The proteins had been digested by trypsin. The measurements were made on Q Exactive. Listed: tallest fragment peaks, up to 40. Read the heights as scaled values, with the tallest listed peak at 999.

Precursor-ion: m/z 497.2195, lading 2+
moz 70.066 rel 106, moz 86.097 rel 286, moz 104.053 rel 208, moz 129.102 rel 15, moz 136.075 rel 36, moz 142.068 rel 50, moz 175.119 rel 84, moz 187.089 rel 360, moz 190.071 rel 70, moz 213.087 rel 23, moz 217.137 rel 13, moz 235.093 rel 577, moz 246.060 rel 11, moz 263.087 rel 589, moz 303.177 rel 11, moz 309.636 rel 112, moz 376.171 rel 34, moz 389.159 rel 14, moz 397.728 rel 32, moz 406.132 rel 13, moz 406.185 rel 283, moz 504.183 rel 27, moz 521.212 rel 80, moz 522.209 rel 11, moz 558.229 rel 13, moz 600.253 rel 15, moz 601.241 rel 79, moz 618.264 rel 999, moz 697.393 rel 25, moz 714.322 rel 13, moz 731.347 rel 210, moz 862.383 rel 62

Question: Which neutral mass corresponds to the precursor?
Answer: Applying (m/z − 1.00728) × 2 yields 992.424 Da.

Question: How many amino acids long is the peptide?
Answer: Its length is 8 residues.

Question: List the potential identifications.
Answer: {"MMIPDCQR": "99%"}

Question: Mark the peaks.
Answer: y1 (175.119); y2 (303.177); y3 (406.185); y4 (521.212); y5 (618.264); y5^2 (309.636); y6 (731.347); y7 (862.383); b2 (263.087); b3 (376.171); y3-NH3 (389.159); y4-NH3 (504.183); y5-H2O (600.253); y5-NH3 (601.241); y6-NH3 (714.322); a2 (235.093); PD internal (213.087); immonium P (70.066); immonium L/I (86.097); immonium M (104.053)

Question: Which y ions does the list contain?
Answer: y1, y2, y3, y4, y5, y6 and y7.

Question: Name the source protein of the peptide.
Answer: Tubulin-specific chaperone A (Tbca, Q6PEC1, Rattus norvegicus), residues 62 to 69 (other genes whose proteins hold it: 3).

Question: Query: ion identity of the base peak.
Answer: It is y5 at m/z 618.264: the last 5 residues (PDCQR), charge 1+.

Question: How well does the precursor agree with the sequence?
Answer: That is an error of +0.3 ppm, since the calculated m/z is 497.2194.